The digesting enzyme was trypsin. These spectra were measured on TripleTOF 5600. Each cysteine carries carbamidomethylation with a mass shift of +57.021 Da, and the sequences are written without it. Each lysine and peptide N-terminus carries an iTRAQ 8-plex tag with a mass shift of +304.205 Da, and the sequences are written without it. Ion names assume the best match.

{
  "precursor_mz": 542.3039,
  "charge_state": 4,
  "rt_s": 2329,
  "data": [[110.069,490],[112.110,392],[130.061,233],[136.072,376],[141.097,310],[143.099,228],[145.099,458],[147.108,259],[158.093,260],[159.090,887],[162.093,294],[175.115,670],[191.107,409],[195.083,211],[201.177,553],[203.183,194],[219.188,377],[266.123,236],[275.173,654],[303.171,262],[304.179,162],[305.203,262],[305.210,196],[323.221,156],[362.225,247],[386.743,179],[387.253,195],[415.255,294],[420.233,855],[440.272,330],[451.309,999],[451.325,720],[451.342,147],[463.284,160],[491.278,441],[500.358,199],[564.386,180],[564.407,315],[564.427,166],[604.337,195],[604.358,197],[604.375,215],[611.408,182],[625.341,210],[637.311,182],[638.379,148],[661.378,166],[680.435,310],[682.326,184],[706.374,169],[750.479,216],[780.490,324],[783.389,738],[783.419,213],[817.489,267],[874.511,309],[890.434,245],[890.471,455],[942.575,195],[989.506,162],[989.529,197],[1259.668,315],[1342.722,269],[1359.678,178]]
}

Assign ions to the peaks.
159.090 = Imm-W; 420.233 = b1; 451.325 = y1; 491.278 = b2; 564.407 = y2; 750.479 = y3; 604.358 = b3; 989.529 = b7; 305.210 = intact tag; 661.378 = b4; 463.284 = a2

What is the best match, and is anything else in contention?
1. DALGNDVLADQWLK - 99%

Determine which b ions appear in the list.
b1, b2, b3, b4 and b7.

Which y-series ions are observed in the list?
y1, y2 and y3.

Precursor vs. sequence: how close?
Using the theoretical m/z of 542.3058, one obtains an error of -3.5 ppm.

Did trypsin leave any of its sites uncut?
None were missed.